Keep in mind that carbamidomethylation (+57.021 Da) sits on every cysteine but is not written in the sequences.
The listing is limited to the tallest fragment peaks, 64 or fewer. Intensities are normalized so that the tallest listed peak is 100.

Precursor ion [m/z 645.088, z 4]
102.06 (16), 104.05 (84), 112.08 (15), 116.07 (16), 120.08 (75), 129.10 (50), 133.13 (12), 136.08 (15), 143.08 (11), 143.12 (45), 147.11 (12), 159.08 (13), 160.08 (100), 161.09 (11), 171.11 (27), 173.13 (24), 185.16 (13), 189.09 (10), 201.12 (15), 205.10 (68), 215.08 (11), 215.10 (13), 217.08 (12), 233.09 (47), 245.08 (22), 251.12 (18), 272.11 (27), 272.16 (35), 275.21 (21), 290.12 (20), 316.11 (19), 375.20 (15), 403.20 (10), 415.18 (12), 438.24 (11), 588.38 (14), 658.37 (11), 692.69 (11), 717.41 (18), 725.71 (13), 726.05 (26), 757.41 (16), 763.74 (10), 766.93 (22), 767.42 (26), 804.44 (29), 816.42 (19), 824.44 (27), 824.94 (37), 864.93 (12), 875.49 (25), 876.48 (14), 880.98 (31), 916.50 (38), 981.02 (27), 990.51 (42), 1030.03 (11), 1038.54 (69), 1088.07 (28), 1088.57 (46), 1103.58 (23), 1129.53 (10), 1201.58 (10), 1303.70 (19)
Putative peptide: MTGLVDEAIDTKSLLDASEEAIKK
How sure: almost certain, 99%
Other contenders: none in contention
Mods: none
Chemical formula: C110H189N27O41S
Intensity explained: 74%
Cleavages seen: 18 of 23
From protein: Vinculin (VCL, P18206)
Taxon: Homo sapiens
Order not fixed by the main ion series: M1-T2, T11-K12, S13-L14, E20-I22
What each peak is: 147.11 (y1+), 275.21 (y2+), 588.38 (y5+), 717.41 (y6+), 804.44 (y7+), 875.49 (y8+), 438.24 (y8++), 990.51 (y9+), 1103.58 (y10+), 1303.70 (y12+), 766.93 (y14++), 824.44 (y15++), 880.98 (y16++), 916.50 (y17++), 981.02 (y18++), 1038.54 (y19++), 692.69 (y19+++), 1088.07 (y20++), 725.71 (y20+++), 233.09 (b2+), 290.12 (b3+), 403.20 (b4+), 129.10 (y1-H2O+), 1030.03 (y19-NH3++), 215.08 (b2-H2O+), 272.11 (b3-H2O+), 205.10 (a2+), 375.20 (a4+), 143.12 (int GL-CO), 159.08 (int TG), 171.11 (int GL), 173.13 (int SL-CO), 189.09 (int DT-CO), 201.12 (int SL), 215.10 (int VD), 217.08 (int DT), 245.08 (int DE), 272.16 (int TGL), 316.11 (int DEA), 415.18 (int VDEA), 102.06 (immonium E), 104.05 (immonium M), 726.05 (y20+++ isotope), 824.94 (y15++ isotope), 1088.57 (y20++ isotope)

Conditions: Sampled organism(s): Homo sapiens. Experimental condition: extract: whole proteome; method: triplex SILAC (light/medium/heavy), basic reversed-phase fractionation, Q Exactive; silac mix: light lenalidomide 1 uM, medium lenalidomide 10 uM, heavy DMSO; fraction: 08. Digestion protease: trypsin. The experiment used HCD for fragmentation.